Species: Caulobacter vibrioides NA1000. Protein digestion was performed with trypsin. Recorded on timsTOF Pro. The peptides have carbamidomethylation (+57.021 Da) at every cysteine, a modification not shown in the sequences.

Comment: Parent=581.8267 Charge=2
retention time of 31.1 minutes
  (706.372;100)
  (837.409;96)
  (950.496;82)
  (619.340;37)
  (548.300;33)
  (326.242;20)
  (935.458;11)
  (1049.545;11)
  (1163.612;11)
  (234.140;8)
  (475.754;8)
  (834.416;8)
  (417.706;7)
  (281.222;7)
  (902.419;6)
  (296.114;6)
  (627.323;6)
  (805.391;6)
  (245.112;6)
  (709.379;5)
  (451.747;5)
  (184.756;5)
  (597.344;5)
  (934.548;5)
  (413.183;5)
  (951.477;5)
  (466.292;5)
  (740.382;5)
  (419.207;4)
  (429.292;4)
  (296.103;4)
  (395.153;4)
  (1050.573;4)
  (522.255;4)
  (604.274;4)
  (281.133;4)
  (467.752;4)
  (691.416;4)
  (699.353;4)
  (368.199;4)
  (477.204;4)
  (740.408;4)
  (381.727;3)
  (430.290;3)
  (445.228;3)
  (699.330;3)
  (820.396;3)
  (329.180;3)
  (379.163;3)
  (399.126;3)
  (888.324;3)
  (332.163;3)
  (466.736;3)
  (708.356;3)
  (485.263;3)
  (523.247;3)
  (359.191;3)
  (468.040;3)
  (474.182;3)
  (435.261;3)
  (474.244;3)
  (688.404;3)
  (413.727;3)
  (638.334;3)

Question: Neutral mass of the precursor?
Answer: The calculation (m/z − 1.00728) × 2 returns 1161.639 Da.

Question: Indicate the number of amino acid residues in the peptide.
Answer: Peptide length = 12 residues.

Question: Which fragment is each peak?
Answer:
m/z 234.140: y2 +SK
m/z 548.300: y6
m/z 619.340: y7 +A
m/z 706.372: y8 +S
m/z 837.409: y9 +M
m/z 419.207: y9^2
m/z 950.496: y10 +L
m/z 475.754: y10^2
m/z 1049.545: y11 +V
m/z 326.242: b3 +LVL
m/z 474.244: y5-NH3
m/z 820.396: y9-NH3
m/z 466.736: y10-H2O^2
m/z 597.344: b6-H2O
m/z 332.163: internal LMS

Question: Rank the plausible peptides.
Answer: LVLMSAGGSISK
Confidence: confident

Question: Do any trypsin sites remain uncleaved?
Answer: No missed sites.

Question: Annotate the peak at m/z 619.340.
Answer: m/z 619.340 is assigned as y7, that is, the last 7 residues (AGGSISK), charge 1+.

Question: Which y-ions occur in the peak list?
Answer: y2, y6, y7, y8, y9, y10 and y11.

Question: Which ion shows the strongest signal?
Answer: m/z 706.372 is labelled y8, which refers to the last 8 residues (SAGGSISK), charge 1+.